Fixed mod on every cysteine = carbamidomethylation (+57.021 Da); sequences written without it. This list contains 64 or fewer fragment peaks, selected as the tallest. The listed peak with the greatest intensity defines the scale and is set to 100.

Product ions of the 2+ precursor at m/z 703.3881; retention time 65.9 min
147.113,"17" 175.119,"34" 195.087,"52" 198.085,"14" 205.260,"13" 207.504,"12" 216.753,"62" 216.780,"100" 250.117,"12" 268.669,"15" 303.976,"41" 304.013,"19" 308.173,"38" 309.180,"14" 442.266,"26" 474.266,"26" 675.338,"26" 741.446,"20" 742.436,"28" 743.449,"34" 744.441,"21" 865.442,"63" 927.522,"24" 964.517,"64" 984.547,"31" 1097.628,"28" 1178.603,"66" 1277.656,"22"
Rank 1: KVDVVYIDIADR [secure]
Mods: none; Calculated mass: 1404.7613 Da; Bond coverage: 6 of 11; Observed mass: 1404.762 Da
Interpreted peaks: 1178.603 y10, 964.517 y8, 865.442 y7, 175.119 y1, 442.266 b4, 474.266 y4, 1277.656 y11

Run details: The sample derives from Danio rerio. Outer segments isolated from dissected retinae, sucrose gradient enrichment, iST kit digestion (trypsin), iRT spike-in; nanoLC C18 (M-Class) on Q Exactive HF-X, DDA top20 HCD, label-free quantification. Proteolysis: trypsin. The peptide ions were fragmented by HCD.